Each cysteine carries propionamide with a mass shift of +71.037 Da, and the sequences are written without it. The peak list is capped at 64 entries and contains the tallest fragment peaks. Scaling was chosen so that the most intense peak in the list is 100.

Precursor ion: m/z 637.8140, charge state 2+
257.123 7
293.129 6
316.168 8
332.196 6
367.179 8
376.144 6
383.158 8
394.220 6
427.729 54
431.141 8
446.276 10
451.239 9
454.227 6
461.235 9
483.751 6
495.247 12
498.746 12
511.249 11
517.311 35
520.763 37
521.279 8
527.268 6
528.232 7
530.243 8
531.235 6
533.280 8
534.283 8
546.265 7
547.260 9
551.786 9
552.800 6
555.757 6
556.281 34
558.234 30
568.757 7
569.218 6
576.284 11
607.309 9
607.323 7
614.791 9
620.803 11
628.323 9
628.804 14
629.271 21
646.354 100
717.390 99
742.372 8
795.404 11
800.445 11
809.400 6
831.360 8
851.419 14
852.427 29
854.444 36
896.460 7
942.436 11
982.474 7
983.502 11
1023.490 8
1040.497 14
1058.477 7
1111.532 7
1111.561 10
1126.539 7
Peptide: YAGEHAEAIASR, high, 99%
PTMs: none
Monoisotopic mass: 1273.6051 Da
Mass error: +6.5 ppm
Explained intensity: 55%
Bonds covered: 9 of 11
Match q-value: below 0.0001
Taxon: Homo sapiens
Neutral mass: 1273.613 Da
Fragment annotation: 446.276 [y4], 517.311 [y5 +A], 646.354 [y6 +E], 717.390 [y7 +A], 854.444 [y8 +H], 427.729 [y8(2+)], 983.502 [y9 +E], 520.763 [y10(2+) +G], 1111.561 [y11 +A], 556.281 [y11(2+)], 558.234 [b5], 629.271 [b6 +A], 942.436 [b9 +EAI], 1023.490 [y10-17], 628.804 [precursor-18(2+)]

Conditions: The specimen is from Homo sapiens. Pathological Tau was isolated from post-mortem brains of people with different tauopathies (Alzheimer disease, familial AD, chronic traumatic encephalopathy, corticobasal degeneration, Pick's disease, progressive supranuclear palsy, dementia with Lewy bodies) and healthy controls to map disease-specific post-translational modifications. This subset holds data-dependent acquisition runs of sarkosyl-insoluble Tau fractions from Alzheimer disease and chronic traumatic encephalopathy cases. Protein digestion was performed with trypsin. The measurements were made on timsTOF Pro.